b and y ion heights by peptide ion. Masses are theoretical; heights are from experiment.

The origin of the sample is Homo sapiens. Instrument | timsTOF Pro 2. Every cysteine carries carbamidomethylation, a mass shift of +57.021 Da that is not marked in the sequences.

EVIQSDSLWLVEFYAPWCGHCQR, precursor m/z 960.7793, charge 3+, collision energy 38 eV
229.118|648 "b2+"
342.202|405 "b3+"
463.208|446 "y3+"
470.261|999 "b4+"
550.729|891 "y8++"
557.293|472 "b5+"
586.248|891 "y9++"
657.289|594 "y5+"
667.779|310 "y10++"
672.320|135 "b6+"
805.835|675 "y12++"
855.369|878 "y13++"
911.911|135 "y14++"
1003.398|351 "y7+"
1004.951|310 "y15++"
1058.515|297 "b9+"
1061.493|446 "y16++"
1100.451|554 "y8+"
1105.009|135 "y17++"
1162.522|607 "y18++"
1171.488|338 "y9+"
1171.599|135 "b10+"
1206.038|742 "y19++"
1270.068|310 "y20++"
1326.610|149 "y21++"
1334.552|621 "y10+"
1481.620|175 "y11+"
1610.663|135 "y12+"

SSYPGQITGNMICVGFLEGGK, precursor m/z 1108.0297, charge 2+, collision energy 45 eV
390.198|529 "y4+"
435.187|309 "b4+"
492.209|426 "b5+"
503.282|999 "y5+"
620.267|514 "b6+"
650.351|367 "y6+"
707.372|881 "y7+"
733.352|309 "b7+"
806.441|382 "y8+"
834.399|749 "b8+"
966.471|250 "y9+"
1005.464|162 "b10+"
1079.555|162 "y10+"
1210.596|573 "y11+"
1249.588|309 "b12+"
1324.639|323 "y12+"
1381.660|543 "y13+"
1482.708|147 "y14+"
1595.792|162 "y15+"

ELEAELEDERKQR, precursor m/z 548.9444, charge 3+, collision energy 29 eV
294.190|63 "y4++"
303.178|28 "y2+"
358.712|215 "y5++"
372.177|58 "b3+"
416.225|285 "y6++"
431.272|65 "y3+"
480.746|173 "y7++"
537.289|288 "y8++"
572.256|28 "b5+"
587.374|135 "y4+"
601.810|496 "y9++"
637.328|999 "y10++"
701.850|526 "y11++"
716.416|53 "y5+"
758.392|158 "y12++"
831.443|100 "y6+"

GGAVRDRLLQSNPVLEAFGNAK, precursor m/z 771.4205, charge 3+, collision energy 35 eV
533.809|535 "b10++"
607.320|595 "y6+"
744.396|999 "y14++"
878.989|309 "y16++"
962.524|476 "b18++"
991.034|345 "b19++"
1045.568|131 "y10+"
1083.574|262 "b21++"
1487.785|119 "y14+"

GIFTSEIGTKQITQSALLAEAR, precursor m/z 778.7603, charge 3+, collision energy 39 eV
246.156|118 "y2+"
318.181|118 "b3+"
375.199|999 "y3+"
419.229|569 "b4+"
446.236|730 "y4+"
559.320|817 "y5+"
581.809|301 "b11++"
635.304|236 "b6+"
672.404|988 "y6+"
688.875|430 "b13++"
714.912|118 "y13++"
743.441|655 "y7+"
765.436|569 "y14++"
830.473|601 "y8+"
850.489|258 "y16++"
888.481|430 "b17++"
906.457|290 "b9+"
958.526|548 "y18++"
958.532|322 "y9+"
1009.050|591 "y19++"
1034.552|236 "b10+"
1059.579|612 "y10+"
1082.584|226 "y20++"
1162.610|408 "b11+"
1172.663|247 "y11+"
1275.694|419 "b12+"
1300.722|580 "y12+"
1376.742|258 "b13+"
1586.886|473 "y15+"

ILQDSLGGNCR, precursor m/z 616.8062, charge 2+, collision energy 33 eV
227.175|191 "b2+"
335.150|228 "y2+"
449.193|110 "y3+"
470.261|228 "b4+"
506.214|301 "y4+"
557.293|213 "b5+"
563.235|999 "y5+"
670.377|88 "b6+"
676.320|389 "y6+"
763.352|198 "y7+"
878.378|558 "y8+"
1006.437|617 "y9+"
1119.521|426 "y10+"

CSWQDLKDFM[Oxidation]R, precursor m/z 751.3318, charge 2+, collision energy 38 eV
248.070|752 "b2+"
434.149|238 "b3+"
469.223|211 "y3+"
584.250|422 "y4+"
677.235|431 "b5+"
712.345|999 "y5+"
790.319|403 "b6+"
825.429|202 "y6+"
940.456|376 "y7+"
1033.441|220 "b8+"
1068.514|101 "y8+"
1254.594|92 "y9+"

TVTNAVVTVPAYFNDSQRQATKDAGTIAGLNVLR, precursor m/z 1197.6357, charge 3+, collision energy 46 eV
487.251|617 "b5+"
685.388|659 "b7+"
1013.610|531 "y10+"
1084.647|999 "y11+"
1353.702|765 "y25++"
1368.683|553 "b26++"
1499.854|638 "y15+"
1503.294|531 "y28++"
1552.828|489 "y29++"

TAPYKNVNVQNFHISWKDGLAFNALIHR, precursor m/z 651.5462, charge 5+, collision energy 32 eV
425.262|999 "y3+"
538.346|215 "y4+"
609.383|842 "y5+"
723.426|196 "y6+"
770.923|529 "y13++"
774.414|450 "b7+"
814.439|803 "y14++"
870.494|490 "y7+"
941.532|196 "y8+"
1070.066|196 "y18++"
1111.637|215 "y10+"
1226.664|940 "y11+"

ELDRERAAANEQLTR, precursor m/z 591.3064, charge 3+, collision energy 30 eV
322.156|441 "b5++"
389.251|720 "y3+"
435.725|543 "b7++"
517.309|617 "y4+"
563.784|896 "b10++"
628.305|867 "b11++"
629.829|543 "y11++"
646.352|617 "y5+"
692.334|323 "b12++"
748.876|191 "b13++"
760.395|162 "y6+"
799.406|999 "b6+"
870.443|529 "b7+"

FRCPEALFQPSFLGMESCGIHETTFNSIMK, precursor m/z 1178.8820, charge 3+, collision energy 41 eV
278.153|895 "y2+"
478.269|999 "y4+"
592.312|812 "y5+"
941.476|562 "y8+"
1021.492|687 "b8+"
1149.551|458 "b9+"
1207.578|624 "y10+"
1348.109|687 "b23++"

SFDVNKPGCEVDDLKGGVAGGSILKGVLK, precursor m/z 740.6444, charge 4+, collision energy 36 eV
350.135|888 "b3+"
521.835|159 "y11++"
563.246|174 "b5+"
628.390|602 "y14++"
657.466|428 "y6+"
692.438|682 "y15++"
748.980|159 "y16++"
913.541|999 "y19++"
914.603|174 "y9+"
971.625|174 "y10+"
1042.662|396 "y11+"
1051.994|476 "b21++"
1058.078|174 "y21++"
1496.952|159 "y16+"

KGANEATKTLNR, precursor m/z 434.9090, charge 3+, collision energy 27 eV
257.161|47 "b3+"
289.162|142 "y2+"
316.198|85 "y5++"
366.722|44 "y6++"
371.204|128 "b4+"
402.240|174 "y7++"
402.246|381 "y3+"
451.241|16 "b9++"
466.762|85 "y8++"
500.246|146 "b5+"
503.294|999 "y4+"
507.783|93 "b10++"
523.783|135 "y9++"
559.302|169 "y10++"
564.804|43 "b11++"
571.283|154 "b6+"
587.812|120 "y11++"
631.389|469 "y5+"
672.331|112 "b7+"
732.436|247 "y6+"
803.473|157 "y7+"
901.474|60 "b9+"
932.516|43 "y8+"
1046.559|68 "y9+"
1117.596|16 "y10+"